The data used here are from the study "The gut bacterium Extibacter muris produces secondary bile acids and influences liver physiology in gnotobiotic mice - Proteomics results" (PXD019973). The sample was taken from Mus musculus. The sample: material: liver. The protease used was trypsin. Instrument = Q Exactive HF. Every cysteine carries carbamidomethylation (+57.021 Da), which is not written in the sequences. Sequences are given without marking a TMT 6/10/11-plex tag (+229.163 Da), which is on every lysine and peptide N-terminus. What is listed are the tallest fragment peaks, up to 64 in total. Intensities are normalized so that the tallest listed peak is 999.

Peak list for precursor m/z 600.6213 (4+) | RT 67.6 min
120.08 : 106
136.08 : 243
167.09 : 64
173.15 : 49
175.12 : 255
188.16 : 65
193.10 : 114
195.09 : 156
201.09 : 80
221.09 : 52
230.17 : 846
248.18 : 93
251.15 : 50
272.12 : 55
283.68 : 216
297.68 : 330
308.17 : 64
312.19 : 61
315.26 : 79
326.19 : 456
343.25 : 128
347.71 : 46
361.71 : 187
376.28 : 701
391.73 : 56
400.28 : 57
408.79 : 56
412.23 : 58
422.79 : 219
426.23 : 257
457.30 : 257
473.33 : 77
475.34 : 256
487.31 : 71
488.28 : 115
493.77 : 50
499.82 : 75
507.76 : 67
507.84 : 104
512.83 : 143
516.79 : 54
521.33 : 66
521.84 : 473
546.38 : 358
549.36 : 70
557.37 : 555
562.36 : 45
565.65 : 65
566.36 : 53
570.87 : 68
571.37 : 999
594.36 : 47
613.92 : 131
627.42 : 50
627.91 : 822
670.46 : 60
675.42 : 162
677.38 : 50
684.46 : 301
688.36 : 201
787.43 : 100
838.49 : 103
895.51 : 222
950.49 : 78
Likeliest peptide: LGSKPTVILHGYEAVK
Reliability: 0.99
Modified residues: only the fixed ones
Formula: C103[13C]12H190N23[15N]3O28
Precursor error: +0.2 ppm
Share of listed intensity explained: 60%
Backbone bonds with an ion: 14 of 15
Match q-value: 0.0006
Source protein: Cytochrome P450 2C29 (Cyp2c29, Q64458)
Position in protein: 69-84
Organism: Mus musculus
Observed mass: 2398.456 Da
Peptide ends: one end was not made by the enzyme
Order not shown by the fragments: P5-T6
Explained peaks:
* 136.08 = Y immonium
* 167.09 = HG-CO internal
* 193.10 = GY-CO internal
* 195.09 = HG internal
* 201.09 = EA internal
* 221.09 = GY internal
* 230.17 = tag ion
* 251.15 = LH internal
* 308.17 = LHG internal
* 315.26 = a1+
* 343.25 = b1+
* 376.28 = y1+
* 400.28 = b2+
* 422.79 = b4++
* 475.34 = y2+
* 487.31 = b3+
* 512.83 = b6-H2O++
* 516.79 = y7++
* 521.33 = b11+++
* 521.84 = b6++
* 546.38 = y3+
* 571.37 = b7++
* 627.91 = b8++
* 675.42 = y4+
* 684.46 = b9++
* 838.49 = y5+
* 895.51 = y6+